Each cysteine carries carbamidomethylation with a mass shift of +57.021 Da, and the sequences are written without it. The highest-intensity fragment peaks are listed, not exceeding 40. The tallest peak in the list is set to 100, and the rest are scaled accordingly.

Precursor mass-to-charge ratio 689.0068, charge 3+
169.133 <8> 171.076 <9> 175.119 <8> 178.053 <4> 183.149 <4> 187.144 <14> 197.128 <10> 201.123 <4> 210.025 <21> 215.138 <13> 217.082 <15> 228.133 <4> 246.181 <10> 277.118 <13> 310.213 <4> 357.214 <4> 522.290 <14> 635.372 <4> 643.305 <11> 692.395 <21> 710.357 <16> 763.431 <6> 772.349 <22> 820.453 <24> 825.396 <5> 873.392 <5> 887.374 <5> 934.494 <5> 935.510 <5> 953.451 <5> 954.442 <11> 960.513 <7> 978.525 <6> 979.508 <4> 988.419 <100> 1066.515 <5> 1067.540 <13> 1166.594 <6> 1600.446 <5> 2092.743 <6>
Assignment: TDELREEDVGTGAGLFEVK - 99%
Mods: none
Precursor mass error: -1.2 ppm
Matched intensity: 50%
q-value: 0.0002
Measured neutral mass: 2063.999 Da
Residues whose order the peaks leave open: T1-D2, E3-E7, G10-T11, F16-E17, V18-K19
Fragment assignments: b(2) at 217.082, y(2) at 246.181, internal FE at 277.118, y(3)-H2O at 357.214, y(4) at 522.290, y(5) at 635.372, y(6) at 692.395, y(7) at 763.431, y(8) at 820.453, b(7) at 873.392, y(10)-H2O at 960.513, y(10) at 978.525, b(8) at 988.419

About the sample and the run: Sample details: organism: Carassius carassius. Protein cleavage by trypsin. The data come from Q Exactive.